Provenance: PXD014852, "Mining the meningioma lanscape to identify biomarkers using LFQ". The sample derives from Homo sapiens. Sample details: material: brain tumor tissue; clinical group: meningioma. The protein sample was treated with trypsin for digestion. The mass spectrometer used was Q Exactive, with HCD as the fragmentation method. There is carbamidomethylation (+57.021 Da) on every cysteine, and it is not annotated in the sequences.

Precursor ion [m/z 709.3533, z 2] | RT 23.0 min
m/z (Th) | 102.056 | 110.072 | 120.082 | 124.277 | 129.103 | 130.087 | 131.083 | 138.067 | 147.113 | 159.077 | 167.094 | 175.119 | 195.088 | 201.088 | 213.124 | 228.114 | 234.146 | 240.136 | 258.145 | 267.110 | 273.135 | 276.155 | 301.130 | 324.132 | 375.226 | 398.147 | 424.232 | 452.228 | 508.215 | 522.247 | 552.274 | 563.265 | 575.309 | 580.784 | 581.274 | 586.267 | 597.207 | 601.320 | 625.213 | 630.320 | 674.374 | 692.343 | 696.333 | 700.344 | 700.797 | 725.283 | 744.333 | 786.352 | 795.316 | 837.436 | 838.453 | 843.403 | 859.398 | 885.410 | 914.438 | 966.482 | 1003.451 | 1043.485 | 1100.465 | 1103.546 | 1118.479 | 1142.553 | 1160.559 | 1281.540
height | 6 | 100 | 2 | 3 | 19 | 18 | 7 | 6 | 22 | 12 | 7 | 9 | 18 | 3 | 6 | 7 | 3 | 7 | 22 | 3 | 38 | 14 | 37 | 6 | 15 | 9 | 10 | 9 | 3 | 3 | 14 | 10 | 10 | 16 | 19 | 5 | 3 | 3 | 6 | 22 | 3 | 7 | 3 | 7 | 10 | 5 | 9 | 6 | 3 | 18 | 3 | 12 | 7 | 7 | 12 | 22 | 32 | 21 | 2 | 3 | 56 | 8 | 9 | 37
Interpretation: SAVGHEYVAEVEK (secure)
Elemental formula: C62H96N16O22
Theoretical neutral mass: 1416.6885 Da
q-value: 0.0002
Protein match: Hematopoietic lineage cell-specific protein (HCLS1, P14317)
Location: 97-109
Order not fixed by the main ion series: S1-A2
Peak identities: y1 (147.113), y2 (276.155), y3 (375.226), y5 (575.309), y6 (674.374), y7 (837.436), y8 (966.482), y9 (1103.546), y9(2+) (552.274), y10 (1160.559), y10(2+) (580.784), y11(2+) (630.320), b2 (159.077), b3 (258.145), b5 (452.228), b6 (581.274), b7 (744.333), b8 (843.403), b9 (914.438), b10 (1043.485), b10(2+) (522.247), b11 (1142.553), y1-H2O (129.103), y1-NH3 (130.087), b3-H2O (240.136), b6-H2O (563.265), a2 (131.083), a5 (424.232), precursor-H2O(2+) (700.344), internal GH-CO (167.094), internal GH (195.088), internal AE (201.088), internal HE (267.110), internal GHE (324.132), imm(E) (102.056), imm(H) (110.072)